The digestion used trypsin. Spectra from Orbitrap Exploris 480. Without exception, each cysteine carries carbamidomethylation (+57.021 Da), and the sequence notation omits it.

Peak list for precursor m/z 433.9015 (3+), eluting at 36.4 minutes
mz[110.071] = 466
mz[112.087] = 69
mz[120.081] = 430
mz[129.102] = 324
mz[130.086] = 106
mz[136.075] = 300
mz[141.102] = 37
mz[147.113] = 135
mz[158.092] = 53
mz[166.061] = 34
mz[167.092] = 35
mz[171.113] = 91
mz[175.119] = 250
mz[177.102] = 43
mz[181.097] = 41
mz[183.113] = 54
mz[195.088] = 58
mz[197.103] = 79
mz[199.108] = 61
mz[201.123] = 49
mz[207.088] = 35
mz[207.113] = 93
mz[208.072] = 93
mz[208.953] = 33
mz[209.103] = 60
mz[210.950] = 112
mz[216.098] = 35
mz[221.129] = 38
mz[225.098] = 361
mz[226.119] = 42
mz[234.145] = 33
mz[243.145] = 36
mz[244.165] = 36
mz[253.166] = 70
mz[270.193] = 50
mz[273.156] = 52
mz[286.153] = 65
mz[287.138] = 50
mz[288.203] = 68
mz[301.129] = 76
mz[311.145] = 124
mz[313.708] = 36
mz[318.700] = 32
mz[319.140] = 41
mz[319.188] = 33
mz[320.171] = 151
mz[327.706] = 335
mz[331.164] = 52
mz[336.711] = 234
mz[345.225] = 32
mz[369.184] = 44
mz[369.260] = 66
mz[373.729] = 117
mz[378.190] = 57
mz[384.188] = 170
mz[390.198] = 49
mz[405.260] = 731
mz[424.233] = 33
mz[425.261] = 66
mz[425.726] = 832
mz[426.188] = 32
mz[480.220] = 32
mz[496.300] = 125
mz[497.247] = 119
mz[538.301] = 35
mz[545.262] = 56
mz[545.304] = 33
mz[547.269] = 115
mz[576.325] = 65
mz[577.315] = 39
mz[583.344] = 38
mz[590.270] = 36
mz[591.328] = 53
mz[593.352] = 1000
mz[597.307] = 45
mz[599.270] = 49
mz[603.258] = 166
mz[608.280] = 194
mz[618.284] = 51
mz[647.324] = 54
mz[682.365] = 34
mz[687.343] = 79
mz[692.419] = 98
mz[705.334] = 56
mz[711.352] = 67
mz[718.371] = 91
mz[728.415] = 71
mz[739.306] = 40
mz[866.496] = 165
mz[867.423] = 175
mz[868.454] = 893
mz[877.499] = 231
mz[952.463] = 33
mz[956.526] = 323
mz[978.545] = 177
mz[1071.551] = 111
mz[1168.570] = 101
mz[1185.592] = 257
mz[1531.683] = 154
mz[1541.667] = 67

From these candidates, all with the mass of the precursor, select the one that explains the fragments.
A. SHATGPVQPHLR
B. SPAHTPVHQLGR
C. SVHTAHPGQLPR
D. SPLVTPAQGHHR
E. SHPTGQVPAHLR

E, which is SHPTGQVPAHLR.

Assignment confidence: 99%
Ion assignments: 110.071 imm. H, 112.087 imm. R-17, 158.092 y1-17, 175.119 y1, 197.103 a2, 207.088 b2-18, 225.098 b2, 270.193 y2-18, 288.203 y2, 384.188 internal-PTGQ, 425.261 y3, 480.220 b5, 496.300 y4, 538.301 y10(2+), 576.325 y5-17, 590.270 b6-18, 593.352 y5, 608.280 b6, 692.419 y6, 877.499 y8, 978.545 y9